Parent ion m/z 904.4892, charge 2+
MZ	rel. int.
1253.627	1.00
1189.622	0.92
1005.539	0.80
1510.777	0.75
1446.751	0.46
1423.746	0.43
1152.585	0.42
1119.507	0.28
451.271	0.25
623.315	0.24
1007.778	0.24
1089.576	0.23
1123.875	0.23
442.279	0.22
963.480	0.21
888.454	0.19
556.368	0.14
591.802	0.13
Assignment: AIISGLTM[Oxidation]VPSVGDIYR
Est. probability: 0.90
Alternatives: none
Modified residues: oxidation on M8
Formula: C80H134N20O25S
Matched intensity: 60%
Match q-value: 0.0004
Observed mass: 1806.964 Da
Order not fixed by the main ion series: A1-I3, V9-V12, G13-D14, I15-R17
Assigned peaks:
1253.627  y11
1005.539  y9
1510.777  y14
1423.746  y13
1152.585  y10
451.271  y3
623.315  y5
442.279  b5
888.454  y8-H2O

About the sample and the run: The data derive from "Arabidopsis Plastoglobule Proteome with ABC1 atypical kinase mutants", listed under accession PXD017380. The material is from Arabidopsis thaliana. Recorded for this sample: strain: Col-0; time: 2.5 weeks growth; medium: soil, 16 hour photoperiod. Protease for the digest: trypsin. The mass spectrometer used for acquisition was Q Exactive.